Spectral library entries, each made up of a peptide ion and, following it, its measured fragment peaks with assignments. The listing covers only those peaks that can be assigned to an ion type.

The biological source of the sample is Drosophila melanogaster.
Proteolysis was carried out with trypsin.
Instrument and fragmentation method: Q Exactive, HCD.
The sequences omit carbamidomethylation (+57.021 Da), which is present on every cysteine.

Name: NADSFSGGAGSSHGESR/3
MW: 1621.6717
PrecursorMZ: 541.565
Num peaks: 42
110.072 18 imm. H
115.050 4 internal GG
117.066 4 internal SG-CO
120.081 100 imm. F
145.061 7 internal SG
157.061 8 internal SS-H2O
158.093 63 a_2+
169.061 25 b_2-NH3+
175.072 7 internal SS
175.119 35 y_1+
186.087 43 b_2+
187.072 7 internal AD
197.104 4 internal SH-CO
202.082 20 internal SGG
203.066 9 internal DS
207.113 33 internal SF-CO
217.098 4 internal SF-H2O
225.098 4 internal SH
235.107 11 internal SF
245.123 6 y_2-NH3+
262.151 37 y_2+
273.121 6 a_3+
284.088 13 b_3-NH3+
293.141 9 y_5++
301.112 10 b_3+
408.681 6 y_8++
448.214 34 y_4+
472.711 8 y_10++
501.221 11 y_11++
536.235 6 y_12-NH3++
544.741 8 y_12++
585.274 23 y_5+
672.306 18 y_6+
759.339 13 y_7+
798.334 4 y_8-H2O+
816.359 39 y_8+
887.403 9 y_9+
944.414 15 y_10+
983.440 4 y_11-H2O+
984.412 6 y_11-NH3+
1001.442 23 y_11+
1088.467 25 y_12+
Confidence in the match: very high, 99%

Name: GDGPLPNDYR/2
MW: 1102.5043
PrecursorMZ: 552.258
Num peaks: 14
112.087 5 imm. R-NH3
136.076 18 imm. Y
158.093 6 y_1-NH3+
173.056 9 b_2+
175.119 29 y_1+
321.158 4 y_2-NH3+
327.130 20 b_4+
332.655 5 y_5++
338.182 93 y_2+
453.212 4 y_3+
567.248 6 y_4+
647.278 10 y_5-NH3+
664.305 100 y_5+
777.383 7 y_6+
Confidence in the match: very high, 99%